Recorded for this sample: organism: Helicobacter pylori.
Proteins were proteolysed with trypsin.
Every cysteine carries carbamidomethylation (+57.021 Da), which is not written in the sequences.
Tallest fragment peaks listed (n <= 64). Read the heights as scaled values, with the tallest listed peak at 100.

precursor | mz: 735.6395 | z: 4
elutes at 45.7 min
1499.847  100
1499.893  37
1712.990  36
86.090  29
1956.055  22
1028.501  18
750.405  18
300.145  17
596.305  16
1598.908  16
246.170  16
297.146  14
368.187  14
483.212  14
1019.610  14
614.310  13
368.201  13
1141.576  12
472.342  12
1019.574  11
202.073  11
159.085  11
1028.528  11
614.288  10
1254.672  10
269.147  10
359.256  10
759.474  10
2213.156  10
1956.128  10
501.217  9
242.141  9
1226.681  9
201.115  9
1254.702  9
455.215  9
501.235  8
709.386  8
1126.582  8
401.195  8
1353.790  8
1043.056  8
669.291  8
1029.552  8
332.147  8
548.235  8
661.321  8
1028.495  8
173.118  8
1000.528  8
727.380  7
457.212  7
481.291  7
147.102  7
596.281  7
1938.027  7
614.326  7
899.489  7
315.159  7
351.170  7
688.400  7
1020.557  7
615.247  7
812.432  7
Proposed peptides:
#1 GGSIADIIQEGWNVPNRIPYASELLVK (0.90)
Precursor error: -9.0 ppm; Backbone bonds with an ion: 13 of 26; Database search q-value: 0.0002; Measured neutral mass: 2938.529 Da
Peak annotations:
mz,ion
472.34,y4
759.47,y7
1019.57,y9
1499.85,y13
1598.91,y14
1712.99,y15
1956.06,y17
1043.06,y18^2
2213.16,y19
315.16,b4
501.24,b6
614.31,b7
727.38,b8
1126.58,b21^2
1938.03,y17-18
368.19,b5-18
483.21,b6-18
596.31,b7-18
709.39,b8-18
1000.53,b19-18^2
368.20,int(PNR)
548.24,int(PYASE)